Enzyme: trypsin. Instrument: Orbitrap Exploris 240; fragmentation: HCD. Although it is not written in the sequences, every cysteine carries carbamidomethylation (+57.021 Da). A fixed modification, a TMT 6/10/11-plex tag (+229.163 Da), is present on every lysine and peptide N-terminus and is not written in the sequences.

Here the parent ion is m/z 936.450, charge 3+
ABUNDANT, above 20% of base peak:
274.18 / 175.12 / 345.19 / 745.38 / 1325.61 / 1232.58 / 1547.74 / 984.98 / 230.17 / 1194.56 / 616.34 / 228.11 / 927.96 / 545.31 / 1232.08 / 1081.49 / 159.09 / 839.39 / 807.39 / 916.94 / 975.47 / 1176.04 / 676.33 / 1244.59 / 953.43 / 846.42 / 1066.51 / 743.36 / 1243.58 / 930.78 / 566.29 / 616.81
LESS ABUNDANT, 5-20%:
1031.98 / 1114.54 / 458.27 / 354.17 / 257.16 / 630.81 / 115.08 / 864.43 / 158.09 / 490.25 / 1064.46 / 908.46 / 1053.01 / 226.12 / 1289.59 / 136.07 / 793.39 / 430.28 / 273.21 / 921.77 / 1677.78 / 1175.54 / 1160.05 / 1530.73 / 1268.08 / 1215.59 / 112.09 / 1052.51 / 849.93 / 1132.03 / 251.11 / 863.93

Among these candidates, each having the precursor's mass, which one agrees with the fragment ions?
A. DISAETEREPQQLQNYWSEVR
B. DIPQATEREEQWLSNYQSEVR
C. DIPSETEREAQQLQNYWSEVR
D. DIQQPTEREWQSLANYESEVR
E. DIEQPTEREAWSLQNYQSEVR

A
Totals of matched b and y ions: 25 for A, 7 for B, 14 for C, 8 for D and 7 for E.

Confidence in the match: very high
Matched peaks: 274.18 y2; 175.12 y1; 345.19 b1; 745.38 b5; 1232.58 y20++ isotope; 1547.74 y12; 984.98 b15++; 230.17 whole tag; 1194.56 b18-NH3++; 616.34 b4; 927.96 b14++; 545.31 b3; 1232.08 y20++; 1081.49 y8; 159.09 imm(W); 839.39 y6; 807.39 b12++; 916.94 y14++; 975.47 b7; 1176.04 y19++ isotope; 676.33 y5; 1244.59 b9-NH3 isotope; 953.43 y7; 846.42 b6; 1066.51 b16++; 743.36 b11++; 1243.58 b9-NH3; 930.78 p-NH3+++; 566.29 b8++; 1031.98 y16++; 1114.54 b8-NH3; 458.27 b2; 354.17 int PQQ; 257.16 y2-NH3; 630.81 b9++; 864.43 b13++ isotope; 158.09 y1-NH3; 490.25 y4; 1064.46 y8-NH3; 226.12 int PQ; 136.07 imm(Y); 430.28 a2; 1175.54 y19++; 112.09 imm(R-NH3); 1132.03 y18++; 863.93 b13++